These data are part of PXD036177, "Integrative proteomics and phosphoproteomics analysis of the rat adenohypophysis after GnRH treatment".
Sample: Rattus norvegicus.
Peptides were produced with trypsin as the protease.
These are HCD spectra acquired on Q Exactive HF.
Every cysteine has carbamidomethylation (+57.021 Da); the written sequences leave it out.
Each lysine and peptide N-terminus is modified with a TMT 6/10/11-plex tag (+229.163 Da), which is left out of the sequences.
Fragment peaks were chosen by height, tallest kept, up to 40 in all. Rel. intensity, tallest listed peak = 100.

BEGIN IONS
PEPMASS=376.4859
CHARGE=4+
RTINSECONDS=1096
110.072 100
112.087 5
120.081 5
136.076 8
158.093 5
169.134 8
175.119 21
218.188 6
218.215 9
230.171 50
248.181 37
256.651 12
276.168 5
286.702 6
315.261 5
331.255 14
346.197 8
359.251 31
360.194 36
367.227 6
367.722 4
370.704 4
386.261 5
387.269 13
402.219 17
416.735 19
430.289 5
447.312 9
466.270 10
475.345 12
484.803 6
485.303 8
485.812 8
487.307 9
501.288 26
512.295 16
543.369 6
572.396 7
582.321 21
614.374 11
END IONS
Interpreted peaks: 110.072 immonium H; 230.171 intact tag; 360.194 b5^2+; 359.251 y1-NH3; 582.321 b4; 416.735 b6^2+; 475.345 y2; 466.270 b7^2+; 572.396 y3; 286.702 y3^2+
Leading candidate: SAGHHLVPVK, probability 95%
Modified residues: only the fixed ones | Explained intensity: 49% | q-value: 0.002 | Protein match: Xaa-Pro aminopeptidase 1 (Xpnpep1, O54975) | Protein positions: 138-147 | Taxon: Rattus norvegicus | Neutral mass: 1501.914 Da | Stretches of unproven order: S1-H4, V9-K10